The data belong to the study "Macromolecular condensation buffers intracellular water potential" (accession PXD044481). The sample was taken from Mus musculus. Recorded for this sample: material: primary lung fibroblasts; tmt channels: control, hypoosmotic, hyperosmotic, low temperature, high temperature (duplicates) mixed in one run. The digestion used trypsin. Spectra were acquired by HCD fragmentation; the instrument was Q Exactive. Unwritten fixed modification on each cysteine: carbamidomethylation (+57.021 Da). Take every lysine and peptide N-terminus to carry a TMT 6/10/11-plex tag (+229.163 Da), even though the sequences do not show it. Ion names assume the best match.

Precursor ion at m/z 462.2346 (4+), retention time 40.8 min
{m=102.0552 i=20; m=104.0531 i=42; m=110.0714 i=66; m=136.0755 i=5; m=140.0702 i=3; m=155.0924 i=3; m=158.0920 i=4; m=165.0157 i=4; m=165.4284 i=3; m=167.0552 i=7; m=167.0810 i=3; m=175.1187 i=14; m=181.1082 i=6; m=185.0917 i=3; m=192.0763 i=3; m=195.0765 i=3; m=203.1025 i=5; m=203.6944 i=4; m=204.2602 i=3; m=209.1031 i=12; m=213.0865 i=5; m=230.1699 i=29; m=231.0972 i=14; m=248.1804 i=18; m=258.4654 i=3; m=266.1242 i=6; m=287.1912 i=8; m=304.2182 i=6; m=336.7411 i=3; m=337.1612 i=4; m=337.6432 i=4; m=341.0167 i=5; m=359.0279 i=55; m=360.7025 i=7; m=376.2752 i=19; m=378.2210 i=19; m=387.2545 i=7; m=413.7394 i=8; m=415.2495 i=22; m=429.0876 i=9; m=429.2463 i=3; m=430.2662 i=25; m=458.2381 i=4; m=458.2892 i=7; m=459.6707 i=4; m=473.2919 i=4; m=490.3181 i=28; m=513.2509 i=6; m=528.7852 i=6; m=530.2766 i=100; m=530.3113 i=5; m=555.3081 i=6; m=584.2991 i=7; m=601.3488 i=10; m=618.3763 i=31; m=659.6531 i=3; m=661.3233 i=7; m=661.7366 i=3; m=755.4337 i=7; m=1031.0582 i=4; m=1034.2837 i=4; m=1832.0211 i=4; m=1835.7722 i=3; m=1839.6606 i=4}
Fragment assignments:
| m/z | ion |
|---|---|
| 376.2752 | y1 |
| 490.3181 | y2 |
| 618.3763 | y3 |
| 755.4337 | y4 |
| 378.2210 | y4 2+ |
| 413.7394 | y5 2+ |
| 528.7852 | y7 2+ |
| 287.1912 | b1 |
| 415.2495 | b2 |
| 530.2766 | b3 |
| 661.3233 | b4 |
| 473.2919 | y2-NH3 |
| 601.3488 | y3-NH3 |
| 584.2991 | y8-H2O 2+ |
| 513.2509 | b3-NH3 |
| 387.2545 | a2 |
| 181.1082 | internal AH-CO |
| 203.1025 | internal ET-CO |
| 209.1031 | internal AH |
| 213.0865 | internal ET-H2O |
| 231.0972 | internal ET |
| 266.1242 | internal HQ |
| 337.1612 | internal AHQ |
| 102.0552 | imm. E |
| 104.0531 | imm. M |
| 110.0714 | imm. H |
| 230.1699 | tag ion |
Proposed peptides:
#1 GQDMETEAHQNK: 99%
Modified residues: only the fixed ones | Molecular formula: C70[13C]8H126N20[15N]2O27S | Theoretical neutral mass: 1844.9093 Da | Precursor error: +0.0 ppm | Matched intensity: 66% | Backbone bonds with an ion: 10 of 11 | Protein match: Transmembrane emp24 domain-containing protein 2 (Tmed2, Q9R0Q3) | Protein's organism: Mus musculus | Measured neutral mass: 1844.909 Da | Residues the ladder does not order: T6-E7